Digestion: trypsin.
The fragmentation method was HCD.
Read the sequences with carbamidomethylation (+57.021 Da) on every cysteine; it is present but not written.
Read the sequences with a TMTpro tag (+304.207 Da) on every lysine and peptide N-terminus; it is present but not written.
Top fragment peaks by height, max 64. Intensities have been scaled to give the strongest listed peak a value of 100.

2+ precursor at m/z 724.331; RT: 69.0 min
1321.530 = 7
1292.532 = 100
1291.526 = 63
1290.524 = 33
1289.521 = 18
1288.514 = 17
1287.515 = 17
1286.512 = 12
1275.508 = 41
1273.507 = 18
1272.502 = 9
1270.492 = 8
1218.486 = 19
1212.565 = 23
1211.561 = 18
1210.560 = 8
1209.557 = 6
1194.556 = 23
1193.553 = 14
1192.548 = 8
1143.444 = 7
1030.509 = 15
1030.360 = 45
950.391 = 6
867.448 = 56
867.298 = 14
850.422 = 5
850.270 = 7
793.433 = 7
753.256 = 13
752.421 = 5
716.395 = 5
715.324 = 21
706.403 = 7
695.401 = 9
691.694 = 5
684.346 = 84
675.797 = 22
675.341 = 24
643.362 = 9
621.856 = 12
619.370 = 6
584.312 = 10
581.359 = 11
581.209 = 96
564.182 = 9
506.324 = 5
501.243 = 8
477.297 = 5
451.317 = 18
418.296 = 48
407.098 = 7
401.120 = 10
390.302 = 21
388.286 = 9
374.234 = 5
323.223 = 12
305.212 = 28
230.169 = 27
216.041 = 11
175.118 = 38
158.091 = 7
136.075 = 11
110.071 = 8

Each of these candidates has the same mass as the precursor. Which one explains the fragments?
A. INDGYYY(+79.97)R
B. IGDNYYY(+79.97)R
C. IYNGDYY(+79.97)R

Answer: C, IYNGDYY(+79.97)R.

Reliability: 99%
Annotation: imm Y at 136.075; y1-NH3 at 158.091; y1 at 175.118; imm Y(ph) at 216.041; cleaved tag at 305.212; a1 at 390.302; y2-NH3 at 401.120; b1 at 418.296; y3-NH3 at 564.182; y3 at 581.209; b2 at 581.359; prec-H3PO4 2+ at 675.341; b3 at 695.401; prec-H2O 2+ at 715.324; b4 at 752.421; y5 at 753.256; y6-NH3 at 850.270; b5-NH3 at 850.422; y6 at 867.298; b5 at 867.448; y7 at 1030.360; b6 at 1030.509